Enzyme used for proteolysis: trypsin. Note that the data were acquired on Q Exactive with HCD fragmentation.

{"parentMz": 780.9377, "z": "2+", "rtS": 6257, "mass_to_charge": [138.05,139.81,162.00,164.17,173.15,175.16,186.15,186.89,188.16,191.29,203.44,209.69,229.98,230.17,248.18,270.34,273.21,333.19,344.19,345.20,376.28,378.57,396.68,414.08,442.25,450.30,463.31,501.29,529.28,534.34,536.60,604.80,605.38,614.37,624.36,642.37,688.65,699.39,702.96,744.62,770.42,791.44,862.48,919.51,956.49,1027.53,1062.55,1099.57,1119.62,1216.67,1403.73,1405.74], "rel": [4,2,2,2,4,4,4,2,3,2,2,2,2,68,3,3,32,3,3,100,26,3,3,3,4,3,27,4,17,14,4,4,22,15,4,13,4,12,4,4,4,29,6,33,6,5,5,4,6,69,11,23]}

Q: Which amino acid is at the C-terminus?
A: Lysine (K)

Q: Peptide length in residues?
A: The peptide has 12 residues.

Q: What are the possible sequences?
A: [+229.1629]-DPSLGAGEAASK[+229.1629] [99%]

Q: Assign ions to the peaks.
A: 345.20: b1, 1216.67: y11, 230.17: intact tag, 919.51: y8, 791.44: y6, 463.31: y2, 376.28: y1, 605.38: y4, 529.28: b3, 614.37: a4, 534.34: y3, 642.37: b4, 699.39: b5, 862.48: y7, 956.49: b8, 1119.62: y10, 1027.53: b9, 501.29: a3, 442.25: b2, 624.36: b4-18, 770.42: b6

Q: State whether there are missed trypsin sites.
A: No site was missed.

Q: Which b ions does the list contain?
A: b1, b2, b3, b4, b5, b6, b8 and b9.

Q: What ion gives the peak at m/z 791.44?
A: Peak at m/z 791.44, assigned y6: the last 6 residues (GEAASK), charge 1+.

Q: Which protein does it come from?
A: A-kinase anchor protein 12 (AKAP12, Q02952), residues 217 to 228.